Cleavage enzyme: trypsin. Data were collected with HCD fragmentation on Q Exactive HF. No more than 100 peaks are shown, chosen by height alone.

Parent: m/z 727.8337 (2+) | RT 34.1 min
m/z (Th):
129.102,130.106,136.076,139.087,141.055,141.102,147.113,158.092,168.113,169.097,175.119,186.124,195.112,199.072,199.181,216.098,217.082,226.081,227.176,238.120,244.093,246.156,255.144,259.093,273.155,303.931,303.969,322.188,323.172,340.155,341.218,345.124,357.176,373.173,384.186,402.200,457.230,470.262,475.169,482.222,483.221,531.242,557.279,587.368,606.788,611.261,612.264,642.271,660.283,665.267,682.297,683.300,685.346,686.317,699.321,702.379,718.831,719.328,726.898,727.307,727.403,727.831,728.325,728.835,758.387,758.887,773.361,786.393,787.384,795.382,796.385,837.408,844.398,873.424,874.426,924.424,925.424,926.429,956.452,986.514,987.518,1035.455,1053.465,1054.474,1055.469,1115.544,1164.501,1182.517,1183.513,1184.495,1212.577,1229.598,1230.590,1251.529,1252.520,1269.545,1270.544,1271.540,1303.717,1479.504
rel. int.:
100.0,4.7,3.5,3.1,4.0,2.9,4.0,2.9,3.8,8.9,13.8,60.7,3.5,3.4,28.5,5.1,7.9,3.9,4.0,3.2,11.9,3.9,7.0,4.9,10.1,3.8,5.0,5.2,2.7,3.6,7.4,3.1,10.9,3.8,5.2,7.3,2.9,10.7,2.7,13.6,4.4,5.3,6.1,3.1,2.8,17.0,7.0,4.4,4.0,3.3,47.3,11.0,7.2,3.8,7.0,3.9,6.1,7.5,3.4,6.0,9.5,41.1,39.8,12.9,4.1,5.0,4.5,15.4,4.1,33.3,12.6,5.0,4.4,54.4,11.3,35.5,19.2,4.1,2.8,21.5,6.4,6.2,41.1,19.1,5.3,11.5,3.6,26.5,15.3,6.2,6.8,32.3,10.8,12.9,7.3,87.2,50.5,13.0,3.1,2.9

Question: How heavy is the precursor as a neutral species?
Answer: 1453.653 Da. Working: subtract the proton mass 1.00728 from the m/z, then multiply by 2.

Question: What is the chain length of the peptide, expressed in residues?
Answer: 12 amino acid residues.

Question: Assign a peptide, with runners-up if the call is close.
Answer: {"GKSEEELAEC(+57.02)FR": 0.99}

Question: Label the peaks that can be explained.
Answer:
175.12 y(1)+
322.19 y(2)+
482.22 y(3)+
611.26 y(4)+
682.30 y(5)+
795.38 y(6)+
924.42 y(7)+
1053.47 y(8)+
1182.52 y(9)+
1269.55 y(10)+
699.32 y(11)++
186.12 b(2)+
273.16 b(3)+
402.20 b(4)+
531.24 b(5)+
660.28 b(6)+
773.36 b(7)+
844.40 b(8)+
158.09 y(1)-NH3+
665.27 y(5)-NH3+
1035.46 y(8)-H2O+
1164.50 y(9)-H2O+
1251.53 y(10)-H2O+
168.11 b(2)-H2O+
169.10 b(2)-NH3+
255.14 b(3)-H2O+
384.19 b(4)-H2O+
642.27 b(6)-H2O+
718.83 parent-H2O++
719.33 parent-NH3++
727.83 parent++
199.07 internal-SE-H2O
217.08 internal-SE
259.09 internal-EE
475.17 internal-SEEE
483.22 y(3)+ isotope
612.26 y(4)+ isotope
683.30 y(5)+ isotope
796.39 y(6)+ isotope
925.42 y(7)+ isotope
926.43 y(7)+ 2nd isotope
1054.47 y(8)+ isotope
1055.47 y(8)+ 2nd isotope
1183.51 y(9)+ isotope
1270.54 y(10)+ isotope
1271.54 y(10)+ 2nd isotope

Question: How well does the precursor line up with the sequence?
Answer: The theoretical value, m/z 727.8326, yields a relative error of +1.4 ppm.

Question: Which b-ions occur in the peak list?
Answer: b2, b3, b4, b5, b6, b7 and b8.

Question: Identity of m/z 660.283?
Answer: The peak at m/z 660.283 is assigned to b(6)+, which represents the first 6 residues (GKSEEE), charge 1+.